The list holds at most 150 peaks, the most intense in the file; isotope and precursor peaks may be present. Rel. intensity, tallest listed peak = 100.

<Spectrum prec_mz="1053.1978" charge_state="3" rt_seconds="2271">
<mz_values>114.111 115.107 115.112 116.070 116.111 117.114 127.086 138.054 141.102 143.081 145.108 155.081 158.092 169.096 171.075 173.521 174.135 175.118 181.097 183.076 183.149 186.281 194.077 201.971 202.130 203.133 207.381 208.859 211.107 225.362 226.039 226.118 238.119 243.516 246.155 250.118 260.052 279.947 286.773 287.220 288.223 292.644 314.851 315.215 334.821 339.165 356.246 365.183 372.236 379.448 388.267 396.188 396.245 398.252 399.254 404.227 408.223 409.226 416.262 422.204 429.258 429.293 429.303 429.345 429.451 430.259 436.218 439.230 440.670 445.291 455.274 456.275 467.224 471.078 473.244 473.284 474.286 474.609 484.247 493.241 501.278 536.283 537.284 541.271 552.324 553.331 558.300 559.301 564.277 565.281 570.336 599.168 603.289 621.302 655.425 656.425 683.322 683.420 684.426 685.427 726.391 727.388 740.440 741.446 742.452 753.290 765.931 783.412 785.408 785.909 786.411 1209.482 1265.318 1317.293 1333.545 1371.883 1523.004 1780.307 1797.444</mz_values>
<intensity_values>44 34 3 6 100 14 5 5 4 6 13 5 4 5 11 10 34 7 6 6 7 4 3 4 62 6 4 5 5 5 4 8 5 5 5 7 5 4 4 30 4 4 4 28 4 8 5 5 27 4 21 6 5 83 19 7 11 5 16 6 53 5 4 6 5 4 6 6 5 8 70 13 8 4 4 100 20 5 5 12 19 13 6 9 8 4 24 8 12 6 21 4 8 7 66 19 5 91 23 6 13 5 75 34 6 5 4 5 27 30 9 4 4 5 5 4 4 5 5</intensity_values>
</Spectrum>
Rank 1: [iTRAQ4plex]-GLTGPIGPP[Oxidation]GPAGAP[Oxidation]GDK[iTRAQ4plex]GESGPSGPAGPTGAR (prob. 0.30)
Measured neutral mass: 3156.572 Da
Identified fragments:
ion	m/z
reporter ion	114.111
reporter ion	115.107
reporter ion	115.112
reporter ion	116.111
reporter ion	117.114
internal-GP-CO	127.086
internal-PA-CO	141.102
internal-P[Oxidation]G-CO	143.081
whole tag	145.108
internal-GP	155.081
y1-NH3+	158.092
internal-PA	169.096
internal-P[Oxidation]G	171.075
a1+	174.135
y1+	175.118
b1+	202.130
b1+ isotope	203.133
internal-PP[Oxidation]	211.107
internal-GPA	226.118
y2+	246.155
a2+	287.220
a2+ isotope	288.223
b2+	315.215
internal-P[Oxidation]GPA	339.165
internal-PP[Oxidation]GP	365.183
a3+	388.267
internal-P[Oxidation]GPAG	396.188
b3-H2O+	398.252
b3-H2O+ isotope	399.254
y4+	404.227
b3+	416.262
internal-PP[Oxidation]GPA	436.218
a4+	445.291
b4-H2O+	455.274
b4-H2O+ isotope	456.275
internal-P[Oxidation]GPAGA	467.224
b4+	473.284
b4+ isotope	474.286
y11++	484.247
internal-PP[Oxidation]GPAG	493.241
y5+	501.278
y6-NH3+	541.271
b5-H2O+	552.324
b5-H2O+ isotope	553.331
y6+	558.300
y6+ isotope	559.301
b5+	570.336
a6+	655.425
a6+ isotope	656.425
b6+	683.420
b6+ isotope	684.426
b6+ 2nd isotope	685.427
y8+	726.391
y8+ isotope	727.388
b7+	740.440
b7+ isotope	741.446
b7+ 2nd isotope	742.452
y9+	783.412
y16++	785.408
y16++ isotope	785.909
y16++ 2nd isotope	786.411

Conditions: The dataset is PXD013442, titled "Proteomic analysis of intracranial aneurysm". The sample was sourced from Homo sapiens. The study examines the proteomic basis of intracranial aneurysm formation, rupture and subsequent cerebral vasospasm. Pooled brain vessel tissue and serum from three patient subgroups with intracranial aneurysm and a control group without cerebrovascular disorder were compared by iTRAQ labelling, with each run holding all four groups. Recorded for this sample: material: brain vessel tissue; groups in itraq mix: control and three intracranial aneurysm subgroups (pooled). The digest was prepared with trypsin. Run on LTQ Orbitrap, fragmented with HCD.